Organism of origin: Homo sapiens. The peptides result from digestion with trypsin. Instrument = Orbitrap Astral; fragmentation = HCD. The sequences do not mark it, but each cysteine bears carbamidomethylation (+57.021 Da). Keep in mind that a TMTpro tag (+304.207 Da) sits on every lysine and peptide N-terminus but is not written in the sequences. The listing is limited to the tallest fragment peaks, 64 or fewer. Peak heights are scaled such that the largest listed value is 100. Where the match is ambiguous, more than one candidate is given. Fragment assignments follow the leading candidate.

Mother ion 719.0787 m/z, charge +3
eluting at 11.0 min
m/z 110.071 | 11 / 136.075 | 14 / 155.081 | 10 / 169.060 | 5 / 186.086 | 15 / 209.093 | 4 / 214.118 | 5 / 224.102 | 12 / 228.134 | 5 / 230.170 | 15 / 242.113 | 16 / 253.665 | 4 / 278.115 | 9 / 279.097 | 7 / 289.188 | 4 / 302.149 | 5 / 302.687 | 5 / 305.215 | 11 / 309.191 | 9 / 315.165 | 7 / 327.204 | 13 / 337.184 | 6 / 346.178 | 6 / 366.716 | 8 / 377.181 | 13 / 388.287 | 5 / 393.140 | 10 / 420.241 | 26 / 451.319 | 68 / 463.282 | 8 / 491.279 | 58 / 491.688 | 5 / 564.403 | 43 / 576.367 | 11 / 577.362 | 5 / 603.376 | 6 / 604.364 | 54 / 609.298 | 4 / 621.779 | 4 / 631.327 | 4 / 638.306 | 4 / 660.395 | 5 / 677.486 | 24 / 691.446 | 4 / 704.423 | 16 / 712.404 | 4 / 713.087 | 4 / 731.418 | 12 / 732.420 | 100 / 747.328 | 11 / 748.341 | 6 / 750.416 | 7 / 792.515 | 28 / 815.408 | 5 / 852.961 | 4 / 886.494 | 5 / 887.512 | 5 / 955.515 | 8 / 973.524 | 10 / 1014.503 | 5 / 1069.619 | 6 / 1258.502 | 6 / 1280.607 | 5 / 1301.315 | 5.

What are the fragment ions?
{"451.319": "y1", "564.403": "y2", "677.486": "y3", "792.515": "y4", "1069.619": "y6", "712.404": "y10++", "420.241": "b1", "491.279": "b2", "604.364": "b3", "732.420": "b4", "886.494": "b6", "973.524": "b7", "955.515": "b7-H2O", "463.282": "a2", "576.367": "a3", "704.423": "a4", "155.081": "int(PG)", "224.102": "int(PGS-H2O)", "228.134": "int(IN)", "242.113": "int(PGS)", "278.115": "int(NY)", "279.097": "int(YD)", "315.165": "int(SIN)", "393.140": "int(NYD)", "136.075": "imm. Y", "305.215": "tag ion"}

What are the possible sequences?
DAIQPGSINYDLLK (high, 99%)